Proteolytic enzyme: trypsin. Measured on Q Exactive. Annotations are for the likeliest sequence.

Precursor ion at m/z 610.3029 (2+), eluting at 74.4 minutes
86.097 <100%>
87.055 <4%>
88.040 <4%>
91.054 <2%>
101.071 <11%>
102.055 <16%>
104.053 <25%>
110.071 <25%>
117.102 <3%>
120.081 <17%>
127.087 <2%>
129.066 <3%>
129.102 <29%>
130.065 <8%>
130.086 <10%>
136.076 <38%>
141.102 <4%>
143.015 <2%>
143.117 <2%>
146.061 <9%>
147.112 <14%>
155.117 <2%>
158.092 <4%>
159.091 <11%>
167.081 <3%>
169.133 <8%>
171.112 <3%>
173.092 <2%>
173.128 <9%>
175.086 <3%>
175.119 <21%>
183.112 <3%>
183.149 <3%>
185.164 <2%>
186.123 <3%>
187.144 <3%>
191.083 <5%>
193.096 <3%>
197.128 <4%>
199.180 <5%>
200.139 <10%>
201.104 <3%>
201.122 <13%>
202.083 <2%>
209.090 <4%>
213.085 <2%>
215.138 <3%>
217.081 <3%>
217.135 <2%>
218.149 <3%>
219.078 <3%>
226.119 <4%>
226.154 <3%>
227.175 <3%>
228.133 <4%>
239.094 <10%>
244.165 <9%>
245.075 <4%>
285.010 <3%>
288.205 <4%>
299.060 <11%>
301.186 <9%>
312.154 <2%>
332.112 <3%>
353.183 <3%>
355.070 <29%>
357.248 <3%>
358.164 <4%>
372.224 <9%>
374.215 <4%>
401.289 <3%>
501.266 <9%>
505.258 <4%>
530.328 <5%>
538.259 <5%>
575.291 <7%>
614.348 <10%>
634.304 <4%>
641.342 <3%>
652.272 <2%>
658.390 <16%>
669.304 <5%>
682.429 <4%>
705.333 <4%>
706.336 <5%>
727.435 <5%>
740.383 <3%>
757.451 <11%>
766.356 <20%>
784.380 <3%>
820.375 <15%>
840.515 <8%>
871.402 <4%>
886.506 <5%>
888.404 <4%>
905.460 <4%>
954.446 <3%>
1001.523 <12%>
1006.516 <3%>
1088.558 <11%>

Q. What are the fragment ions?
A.
- 175.119: y1
- 288.205: y2
- 401.289: y3
- 530.328: y4
- 658.390: y5
- 757.451: y6
- 886.506: y7
- 1001.523: y8
- 501.266: y8²⁺
- 1088.558: y9
- 219.078: b2
- 158.092: y1-NH3
- 191.083: a2
- 86.097: L/I immonium
- 88.040: D immonium
- 101.071: Q immonium
- 102.055: E immonium
- 104.053: M immonium

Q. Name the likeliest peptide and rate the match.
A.
* MSDEVQEIIR, probability 0.99

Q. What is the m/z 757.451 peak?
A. m/z 757.451 is assigned as y6, that is, the last 6 residues (VQEIIR), charge 1+.

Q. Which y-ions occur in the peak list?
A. y1, y2, y3, y4, y5, y6, y7, y8 and y9.